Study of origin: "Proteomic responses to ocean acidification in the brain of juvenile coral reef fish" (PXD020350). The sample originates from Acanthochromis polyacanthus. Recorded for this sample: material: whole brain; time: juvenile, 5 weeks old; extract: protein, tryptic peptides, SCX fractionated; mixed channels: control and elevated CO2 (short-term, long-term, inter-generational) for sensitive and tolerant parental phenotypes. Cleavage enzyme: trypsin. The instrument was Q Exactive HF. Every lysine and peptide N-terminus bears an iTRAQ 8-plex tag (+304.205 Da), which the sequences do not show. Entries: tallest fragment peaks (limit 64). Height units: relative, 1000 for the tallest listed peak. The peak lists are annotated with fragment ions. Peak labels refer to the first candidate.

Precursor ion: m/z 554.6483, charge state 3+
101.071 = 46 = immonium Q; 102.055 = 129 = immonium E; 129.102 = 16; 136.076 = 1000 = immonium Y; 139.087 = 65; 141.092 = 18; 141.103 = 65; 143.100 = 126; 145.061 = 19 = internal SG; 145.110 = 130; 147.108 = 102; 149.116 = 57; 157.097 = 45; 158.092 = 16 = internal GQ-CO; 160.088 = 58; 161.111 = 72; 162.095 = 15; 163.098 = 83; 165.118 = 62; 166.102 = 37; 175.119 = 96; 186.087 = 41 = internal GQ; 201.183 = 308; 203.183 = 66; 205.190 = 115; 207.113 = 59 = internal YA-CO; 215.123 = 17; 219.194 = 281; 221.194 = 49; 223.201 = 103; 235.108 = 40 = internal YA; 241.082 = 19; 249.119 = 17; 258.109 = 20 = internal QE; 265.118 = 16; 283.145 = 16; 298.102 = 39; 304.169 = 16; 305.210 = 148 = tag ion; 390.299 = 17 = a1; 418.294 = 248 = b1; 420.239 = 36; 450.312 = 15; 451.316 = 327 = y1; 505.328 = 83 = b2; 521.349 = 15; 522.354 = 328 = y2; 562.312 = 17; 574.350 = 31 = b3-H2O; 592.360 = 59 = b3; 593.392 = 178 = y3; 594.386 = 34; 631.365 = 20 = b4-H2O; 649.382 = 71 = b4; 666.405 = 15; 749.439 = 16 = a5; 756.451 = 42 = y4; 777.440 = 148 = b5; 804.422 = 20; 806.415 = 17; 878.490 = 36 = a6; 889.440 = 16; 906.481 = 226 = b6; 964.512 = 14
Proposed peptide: ISSGQEYAAK - almost certain
PTMs: only the fixed ones | Elemental formula: C59[13C]14H120N18[15N]2O23 | Precursor error: -0.9 ppm | Share of listed intensity explained: 59% | Bond coverage: 9 of 9 | Neutral mass: 1660.923 Da | Stretches of unproven order: none